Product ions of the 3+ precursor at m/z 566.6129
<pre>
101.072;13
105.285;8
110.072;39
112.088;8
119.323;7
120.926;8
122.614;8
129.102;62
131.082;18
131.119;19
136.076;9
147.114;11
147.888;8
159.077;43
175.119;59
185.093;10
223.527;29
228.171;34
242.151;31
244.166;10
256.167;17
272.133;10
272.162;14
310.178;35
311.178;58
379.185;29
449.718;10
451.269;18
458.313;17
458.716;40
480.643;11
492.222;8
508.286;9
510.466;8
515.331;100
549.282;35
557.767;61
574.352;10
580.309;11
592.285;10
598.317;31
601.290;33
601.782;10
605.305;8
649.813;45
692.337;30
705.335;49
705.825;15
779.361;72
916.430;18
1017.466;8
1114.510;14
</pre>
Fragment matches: 779.36 (y7) | 557.77 (y10 2+) | 175.12 (y1) | 705.34 (y13-NH3 2+) | 649.81 (y12 2+) | 159.08 (b2) | 458.72 (y8 2+) | 110.07 (imm. H) | 601.29 (y11 2+) | 242.15 (internal LQ) | 692.34 (y6) | 131.08 (a2) | 916.43 (y8) | 1114.51 (y10) | 272.16 (b3) | 101.07 (imm. Q) | 449.72 (y8-H2O 2+) | 185.09 (internal PS) | 244.17 (a3) | 592.29 (y11-H2O 2+) | 1017.47 (y9) | 605.31 (y5) | 112.09 (imm. R-NH3)
Candidates:
1. SALQPSPTHSSSNTQR (confidence 99%)
Mods: none
Chemical formula: C68H112N24O27
Theoretical neutral mass: 1696.8129 Da
Precursor mass error: +2.4 ppm
Intensity explained: 50%
Cleavages seen: 11 of 15
Protein match: Inter-alpha-trypsin inhibitor heavy chain H1 (ITIH1, P19827)
Observed mass: 1696.817 Da
Order not shown by the fragments: S1-A2, S12-Q15

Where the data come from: The sample was sourced from Homo sapiens. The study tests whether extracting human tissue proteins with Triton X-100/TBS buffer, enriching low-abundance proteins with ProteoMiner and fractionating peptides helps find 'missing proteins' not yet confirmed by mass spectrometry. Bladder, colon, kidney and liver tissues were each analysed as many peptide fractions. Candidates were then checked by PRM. Fragmented by HCD.